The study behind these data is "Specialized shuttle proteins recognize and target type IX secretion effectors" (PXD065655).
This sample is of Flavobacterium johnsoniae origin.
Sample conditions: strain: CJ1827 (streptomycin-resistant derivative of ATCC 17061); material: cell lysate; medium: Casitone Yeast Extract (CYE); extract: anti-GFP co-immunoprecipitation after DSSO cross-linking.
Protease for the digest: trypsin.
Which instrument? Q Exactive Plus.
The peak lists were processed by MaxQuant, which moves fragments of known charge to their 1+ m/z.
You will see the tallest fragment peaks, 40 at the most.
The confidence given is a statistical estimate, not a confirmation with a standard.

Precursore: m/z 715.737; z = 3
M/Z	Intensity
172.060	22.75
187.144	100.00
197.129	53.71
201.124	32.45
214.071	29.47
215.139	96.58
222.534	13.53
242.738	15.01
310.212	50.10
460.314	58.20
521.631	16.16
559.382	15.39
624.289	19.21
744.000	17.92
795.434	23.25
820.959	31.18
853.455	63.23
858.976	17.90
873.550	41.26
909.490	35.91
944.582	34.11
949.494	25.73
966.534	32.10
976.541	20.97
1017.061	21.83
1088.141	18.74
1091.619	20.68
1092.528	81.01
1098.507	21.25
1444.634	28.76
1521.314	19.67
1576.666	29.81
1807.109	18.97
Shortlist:
#1 ITLLDKNQQM[Oxidation]ANSLVSLLK (high, 99%)
Theoretical neutral mass: 2144.1875 Da
Matched intensity: 50%
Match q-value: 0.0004
Measured neutral mass: 2144.189 Da
Order not shown by the fragments: I1-T2, L4-D5, K6-Q9, N12-L14, L17-K19
Matched peaks: y3^2 187.144; b2 215.139; y4 460.314; b2-H2O 197.129; b3-H2O 310.212; y8 873.550; y16^2 909.490; y9 944.582; internal SL 201.124; y14^2 795.434; y10 1091.619; y5 559.382